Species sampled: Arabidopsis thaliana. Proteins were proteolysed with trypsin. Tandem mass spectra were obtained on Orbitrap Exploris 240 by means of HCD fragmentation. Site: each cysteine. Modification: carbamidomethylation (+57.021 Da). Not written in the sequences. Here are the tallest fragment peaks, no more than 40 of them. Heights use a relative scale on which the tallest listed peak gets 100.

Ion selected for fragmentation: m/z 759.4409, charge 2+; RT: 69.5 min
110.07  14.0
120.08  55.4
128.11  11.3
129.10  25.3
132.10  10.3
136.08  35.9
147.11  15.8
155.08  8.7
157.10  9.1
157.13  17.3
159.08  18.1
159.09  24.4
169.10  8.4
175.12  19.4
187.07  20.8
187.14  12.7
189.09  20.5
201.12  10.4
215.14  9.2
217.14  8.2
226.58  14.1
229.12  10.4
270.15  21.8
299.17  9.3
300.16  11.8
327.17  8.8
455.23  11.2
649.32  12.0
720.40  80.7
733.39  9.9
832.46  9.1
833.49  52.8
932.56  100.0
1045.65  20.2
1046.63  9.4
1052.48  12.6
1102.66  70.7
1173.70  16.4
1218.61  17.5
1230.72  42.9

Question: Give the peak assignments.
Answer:
175.12 → y1
720.40 → y6
833.49 → y7
932.56 → y8
1045.65 → y9
1102.66 → y10
1173.70 → y11
1230.72 → y12
189.09 → b2
270.15 → b3-H2O
327.17 → b4-H2O
455.23 → b6-H2O
129.10 → internal-VG-CO
157.10 → internal-VG
201.12 → internal-SL
299.17 → internal-GAGI
120.08 → imm(F)

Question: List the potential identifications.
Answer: TSVGAGIVLPTSLFR
P(correct): 99%
Other possibilities: n/a

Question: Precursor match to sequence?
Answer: The calculated m/z comes out at 759.4379, for an error of +3.9 ppm.

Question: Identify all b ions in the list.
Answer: b2.

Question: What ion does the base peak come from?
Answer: The peak at m/z 932.56 comes from y8, that is, the last 8 residues (VLPTSLFR), charge 1+.

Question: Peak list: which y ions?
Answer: y1, y6, y7, y8, y9, y10, y11 and y12.